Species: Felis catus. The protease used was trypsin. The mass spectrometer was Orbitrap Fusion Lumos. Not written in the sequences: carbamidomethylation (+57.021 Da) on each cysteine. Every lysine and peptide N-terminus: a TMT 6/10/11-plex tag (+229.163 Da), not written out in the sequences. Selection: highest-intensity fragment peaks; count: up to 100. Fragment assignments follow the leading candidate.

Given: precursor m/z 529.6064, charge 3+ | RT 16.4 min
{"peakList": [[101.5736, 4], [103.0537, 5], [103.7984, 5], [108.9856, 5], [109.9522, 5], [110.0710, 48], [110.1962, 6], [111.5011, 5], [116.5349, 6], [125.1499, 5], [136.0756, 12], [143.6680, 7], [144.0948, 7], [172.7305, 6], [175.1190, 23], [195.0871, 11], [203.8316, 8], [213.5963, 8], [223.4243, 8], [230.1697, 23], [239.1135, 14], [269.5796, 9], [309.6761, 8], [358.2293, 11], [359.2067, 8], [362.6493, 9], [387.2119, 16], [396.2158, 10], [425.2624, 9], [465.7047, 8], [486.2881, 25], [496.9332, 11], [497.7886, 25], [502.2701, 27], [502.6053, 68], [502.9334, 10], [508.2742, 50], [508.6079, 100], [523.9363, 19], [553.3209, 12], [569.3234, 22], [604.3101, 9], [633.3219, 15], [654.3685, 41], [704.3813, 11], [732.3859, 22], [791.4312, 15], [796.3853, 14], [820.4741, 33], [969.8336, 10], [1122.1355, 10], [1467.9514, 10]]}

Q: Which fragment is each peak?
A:
immonium H: 110.07
immonium Y: 136.08
y1: 175.12
tag ion: 230.17
b1: 358.23
y6-H2O++: 387.21
y6++: 396.22
y3: 425.26
b3: 486.29
precursor-CH4SO+++: 508.27
precursor-NH3+++: 523.94
y4: 553.32
b4-CH4SO: 569.32
b4: 633.32
y5: 654.37
b5-CH4SO: 732.39
y6: 791.43
b5: 796.39

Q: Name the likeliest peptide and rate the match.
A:
#1 QGAM[Oxidation]YHTQHLR [99%]

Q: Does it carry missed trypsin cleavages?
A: None were missed.

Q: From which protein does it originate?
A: Tensin 1 (TNS1, A0ABI7Y9K7), residues 600 to 610.

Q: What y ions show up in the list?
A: y1, y3, y4, y5 and y6.

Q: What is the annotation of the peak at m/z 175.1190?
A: That's y1 at m/z 175.1190, in other words the last residue (R), charge 1+.